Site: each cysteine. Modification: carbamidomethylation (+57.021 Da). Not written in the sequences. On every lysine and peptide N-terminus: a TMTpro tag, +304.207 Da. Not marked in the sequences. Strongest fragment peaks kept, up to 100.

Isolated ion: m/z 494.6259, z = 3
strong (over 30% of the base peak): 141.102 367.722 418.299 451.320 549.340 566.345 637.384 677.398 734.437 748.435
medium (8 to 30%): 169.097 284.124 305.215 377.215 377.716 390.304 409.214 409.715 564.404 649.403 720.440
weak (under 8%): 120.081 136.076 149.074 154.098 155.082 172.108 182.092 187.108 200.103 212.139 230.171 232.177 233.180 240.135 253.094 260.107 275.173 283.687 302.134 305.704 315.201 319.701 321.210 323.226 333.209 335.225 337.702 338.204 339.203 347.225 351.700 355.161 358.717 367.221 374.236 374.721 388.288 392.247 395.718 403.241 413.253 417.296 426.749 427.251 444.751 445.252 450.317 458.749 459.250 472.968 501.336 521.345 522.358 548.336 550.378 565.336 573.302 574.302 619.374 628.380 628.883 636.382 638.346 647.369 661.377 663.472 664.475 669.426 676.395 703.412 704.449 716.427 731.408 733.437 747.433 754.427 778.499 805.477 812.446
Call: IMQAPADK [firm]
Modifications: only the fixed ones
Error: -0.7 ppm
Intensity explained: 78%
Bond coverage: 7 of 7
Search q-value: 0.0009
Source protein: Importin-9 (Ipo9, Q91YE6)
Position in protein: 654-661
Taxon: Mus musculus
Observed mass: 1480.856 Da
Assigned peaks:
451.32,y1 +K
566.35,y2 +D
637.38,y3 +A
734.44,y4 +P
367.72,y4²⁺
805.48,y5 +A
403.24,y5²⁺
418.30,b1 +I
549.34,b2 +M
677.40,b3 +Q
748.44,b4 +A
548.34,y2-H2O
619.37,y3-H2O
716.43,y4-H2O
358.72,y4-H2O²⁺
731.41,b4-NH3
390.30,a1
521.35,a2
649.40,a3
720.44,a4
141.10,int(AP-CO)
169.10,int(AP)
172.11,int(QA-CO)
200.10,int(QA)
240.14,int(APA)
260.11,int(MQ)
284.12,int(PAD)
355.16,int(APAD)
305.22,cleaved tag

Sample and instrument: Source organism: Mus musculus. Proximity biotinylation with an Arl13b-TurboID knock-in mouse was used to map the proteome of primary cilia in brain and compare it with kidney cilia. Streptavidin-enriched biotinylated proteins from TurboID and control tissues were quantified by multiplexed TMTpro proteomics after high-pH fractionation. The sample: extract: streptavidin-enriched biotinylated proteins; fraction: fraction 7. Digestion of the proteins employed trypsin. Fragmentation type: HCD.